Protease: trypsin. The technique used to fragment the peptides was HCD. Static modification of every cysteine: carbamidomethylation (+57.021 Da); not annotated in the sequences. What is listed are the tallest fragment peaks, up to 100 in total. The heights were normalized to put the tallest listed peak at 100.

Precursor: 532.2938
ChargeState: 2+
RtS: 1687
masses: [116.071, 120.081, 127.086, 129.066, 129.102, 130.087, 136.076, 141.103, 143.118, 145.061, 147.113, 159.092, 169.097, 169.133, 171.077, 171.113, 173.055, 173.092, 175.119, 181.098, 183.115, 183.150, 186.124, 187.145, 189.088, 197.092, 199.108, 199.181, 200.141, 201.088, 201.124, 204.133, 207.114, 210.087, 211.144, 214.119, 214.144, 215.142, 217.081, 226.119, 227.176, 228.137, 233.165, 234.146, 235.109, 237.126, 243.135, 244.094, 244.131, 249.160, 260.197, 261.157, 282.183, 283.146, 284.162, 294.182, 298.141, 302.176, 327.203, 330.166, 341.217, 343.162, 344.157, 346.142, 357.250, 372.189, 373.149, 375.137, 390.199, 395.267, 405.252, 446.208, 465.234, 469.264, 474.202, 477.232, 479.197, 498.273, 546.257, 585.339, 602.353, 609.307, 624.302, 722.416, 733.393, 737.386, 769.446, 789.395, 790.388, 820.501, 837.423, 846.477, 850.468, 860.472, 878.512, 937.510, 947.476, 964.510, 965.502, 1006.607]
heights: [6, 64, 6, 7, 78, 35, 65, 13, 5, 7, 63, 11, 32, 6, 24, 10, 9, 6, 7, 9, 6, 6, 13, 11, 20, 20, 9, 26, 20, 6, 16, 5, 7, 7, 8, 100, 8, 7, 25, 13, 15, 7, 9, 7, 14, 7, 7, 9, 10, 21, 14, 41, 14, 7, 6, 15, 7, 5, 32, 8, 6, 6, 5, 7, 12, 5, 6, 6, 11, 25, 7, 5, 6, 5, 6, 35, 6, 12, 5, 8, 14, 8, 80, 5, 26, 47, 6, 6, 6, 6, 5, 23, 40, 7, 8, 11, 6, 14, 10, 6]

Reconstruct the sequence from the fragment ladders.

For precursor m/z 532.2938 and charge 2+: neutral mass 1062.573 Da.

y ladder (C-terminus first), start = water + proton (19.018):
y1 147.113: +128.095 = K
y2 261.157: +114.044 = N
y3 390.199: +129.042 = E
y4 477.232: +87.033 = S
y5 624.302: +147.070 = F
y6 737.386: +113.084 = L/I
y7 850.468: +113.082 = L/I
y8 964.510: +114.042 = N
Last y ion to MH+: 99.07 = V

Stepping through the b ions from the N-terminus, beginning from a proton (1.007):
b2 214.119: +213.112 = a gap (could be G + R, or N + V, in either order)
b3 327.203: +113.084 = L/I

The spectrum is assigned to VNLIFSENK, calculated mass 1062.571 Da. The mass differences alone cannot distinguish L from I.

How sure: almost certain, 99%
What each peak is: immonium F = 120.081, y1-H2O = 129.102, y1-NH3 = 130.087, y1 = 147.113, a2 = 186.124, b2-NH3 = 197.092, b2 = 214.119, y2-NH3 = 244.131, y2 = 261.157, b3 = 327.203, int. NLI = 341.217, y3-H2O = 372.189, y3 = 390.199, y4 = 477.232, y5 = 624.302, y6 = 737.386, y7 = 850.468, y8-NH3 = 947.476, y8 = 964.510
Probably mixed in: TDLMENVIK (2+), giving b2 = 217.081, y2 = 260.197, b3 = 330.166, y5 = 602.353, y6 = 733.393, y7 = 846.477